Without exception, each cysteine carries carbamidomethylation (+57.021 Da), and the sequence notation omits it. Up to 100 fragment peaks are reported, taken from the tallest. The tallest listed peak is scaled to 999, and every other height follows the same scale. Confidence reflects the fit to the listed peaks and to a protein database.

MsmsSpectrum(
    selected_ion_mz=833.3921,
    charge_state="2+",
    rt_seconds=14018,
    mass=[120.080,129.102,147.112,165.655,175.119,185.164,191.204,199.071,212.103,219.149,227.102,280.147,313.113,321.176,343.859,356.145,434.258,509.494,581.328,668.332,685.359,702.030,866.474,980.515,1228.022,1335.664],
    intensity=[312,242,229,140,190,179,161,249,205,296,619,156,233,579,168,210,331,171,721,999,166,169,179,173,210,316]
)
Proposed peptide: ESNPEENWVFLSSK (firm, 99%)
Modifications: none
Formula: C74H108N18O26
Monoisotopic mass: 1664.7682 Da
Precursor mass error: +0.9 ppm
Bond coverage: 7 of 13
Neutral mass: 1664.770 Da
Stretches of unproven order: E1-N3, P4-E6, W8-V9
Peak labels: 668.332 is y11^2; 581.328 is y5; 227.102 is internal PE; 321.176 is y3; 434.258 is y4; 1335.664 is y11; 120.080 is immonium F; 199.071 is b2-H2O; 129.102 is y1-H2O; 313.113 is b3-H2O; 147.112 is y1; 356.145 is internal PEE; 212.103 is internal NP; 866.474 is y7; 980.515 is y8

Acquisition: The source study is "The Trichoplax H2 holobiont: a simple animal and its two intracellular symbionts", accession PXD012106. Taxonomy: Trichoplax sp. H2. Cleaved with trypsin. The instrument in this experiment was Q Exactive; ions were fragmented by HCD.